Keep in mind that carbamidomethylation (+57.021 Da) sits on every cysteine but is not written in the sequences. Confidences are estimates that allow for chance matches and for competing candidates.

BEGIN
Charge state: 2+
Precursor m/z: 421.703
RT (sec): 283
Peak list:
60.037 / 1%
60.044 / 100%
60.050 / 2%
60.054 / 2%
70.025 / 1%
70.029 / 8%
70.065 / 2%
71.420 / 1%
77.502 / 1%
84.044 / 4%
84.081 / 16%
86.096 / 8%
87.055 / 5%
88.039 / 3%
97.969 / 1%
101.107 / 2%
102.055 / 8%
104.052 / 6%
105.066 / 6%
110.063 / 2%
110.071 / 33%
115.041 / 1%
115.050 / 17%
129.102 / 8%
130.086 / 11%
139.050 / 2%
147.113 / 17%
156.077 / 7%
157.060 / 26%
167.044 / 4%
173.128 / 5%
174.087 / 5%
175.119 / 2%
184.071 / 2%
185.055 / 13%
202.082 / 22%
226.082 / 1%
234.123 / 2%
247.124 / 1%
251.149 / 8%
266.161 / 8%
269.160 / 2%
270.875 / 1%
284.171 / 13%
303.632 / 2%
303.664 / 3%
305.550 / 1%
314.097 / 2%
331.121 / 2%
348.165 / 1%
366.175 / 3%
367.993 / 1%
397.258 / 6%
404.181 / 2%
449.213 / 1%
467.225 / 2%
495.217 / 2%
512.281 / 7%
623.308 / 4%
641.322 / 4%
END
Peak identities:
60.044: a1
110.071: imm H
202.082: b2
147.113: y1
84.081: imm K-NH3
284.171: y2
185.055: b2-NH3
130.086: y1-NH3
129.102: y1-H2O
251.149: int(LH)
102.055: imm E
86.096: imm L/I
266.161: y2-H2O
512.281: y4
397.258: y3
87.055: imm N
174.087: a2
641.322: y5
623.308: y5-H2O
84.044: imm E-H2O
88.039: imm D
366.175: int(DLH)
184.071: b2-H2O
314.097: b3-NH3
495.217: int(EDLH)
101.107: imm K
331.121: b3
Sequence: SNEDLHK
Confidence: very strong
Alternative assignments: none close
Modifications: none
Bonds covered: 5 of 6
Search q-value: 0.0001
Source protein: Large ribosomal subunit protein uL29m (MRPL47, Q9HD33)
Position in protein: 94-100
Organism: Homo sapiens
Order taken from the database: S1-N2

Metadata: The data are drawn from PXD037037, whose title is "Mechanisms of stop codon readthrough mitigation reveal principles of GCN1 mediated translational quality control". Organisms in this study: Caenorhabditis elegans and Homo sapiens. The peptides result from digestion with trypsin. Measured on Q Exactive HF (HCD).